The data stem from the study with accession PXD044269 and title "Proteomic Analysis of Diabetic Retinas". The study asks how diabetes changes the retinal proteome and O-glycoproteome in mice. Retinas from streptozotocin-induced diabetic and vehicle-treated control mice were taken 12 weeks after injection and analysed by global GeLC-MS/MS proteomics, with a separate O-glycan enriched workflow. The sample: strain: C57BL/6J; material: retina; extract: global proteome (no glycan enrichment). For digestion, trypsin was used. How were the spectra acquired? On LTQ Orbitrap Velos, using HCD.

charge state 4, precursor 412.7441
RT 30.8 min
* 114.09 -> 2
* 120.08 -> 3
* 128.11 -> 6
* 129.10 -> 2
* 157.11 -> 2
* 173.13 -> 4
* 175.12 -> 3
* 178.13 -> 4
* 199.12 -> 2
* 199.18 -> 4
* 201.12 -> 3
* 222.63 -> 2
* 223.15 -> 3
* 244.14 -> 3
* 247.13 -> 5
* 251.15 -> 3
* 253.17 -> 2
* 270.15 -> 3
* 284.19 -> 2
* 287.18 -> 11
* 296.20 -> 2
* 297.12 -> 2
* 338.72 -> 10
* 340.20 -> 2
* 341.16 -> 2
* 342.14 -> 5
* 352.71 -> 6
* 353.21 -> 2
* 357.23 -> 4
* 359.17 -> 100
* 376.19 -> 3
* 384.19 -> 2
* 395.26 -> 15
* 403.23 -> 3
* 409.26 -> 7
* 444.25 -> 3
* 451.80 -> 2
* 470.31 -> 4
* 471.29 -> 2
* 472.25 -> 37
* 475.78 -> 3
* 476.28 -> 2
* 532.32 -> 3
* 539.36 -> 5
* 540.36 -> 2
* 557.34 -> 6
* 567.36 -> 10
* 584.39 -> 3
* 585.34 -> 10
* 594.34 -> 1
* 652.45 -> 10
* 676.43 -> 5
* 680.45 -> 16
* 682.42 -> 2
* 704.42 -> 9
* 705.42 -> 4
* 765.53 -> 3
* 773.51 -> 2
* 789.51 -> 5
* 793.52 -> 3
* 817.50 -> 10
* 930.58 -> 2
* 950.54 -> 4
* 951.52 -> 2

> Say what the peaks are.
{"y2 +ID": 247.13, "y3 +H": 384.19, "y8": 950.54, "y8²⁺": 475.78, "y9²⁺ +L": 532.32, "b2 +RS": 244.14, "b3 +D": 359.17, "b4 +I": 472.25, "b5 +L": 585.34, "b3-H2O": 341.16, "b3-NH3": 342.14, "a5": 557.34, "internal LS-CO": 173.13, "internal LS": 201.12, "internal LH-CO": 223.15, "internal LH": 251.15, "internal SLR": 357.23, "internal LSLR": 470.31}

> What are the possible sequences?
RSDILLSLRPLHID
Probability correct: 0.99

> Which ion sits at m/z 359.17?
The peak at m/z 359.17 is assigned to b3, which represents the first 3 residues (RSD), charge 1+.

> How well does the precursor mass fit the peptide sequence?
Expected m/z 412.7440; deviation +0.3 ppm.

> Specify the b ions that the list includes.
b2, b3, b4 and b5.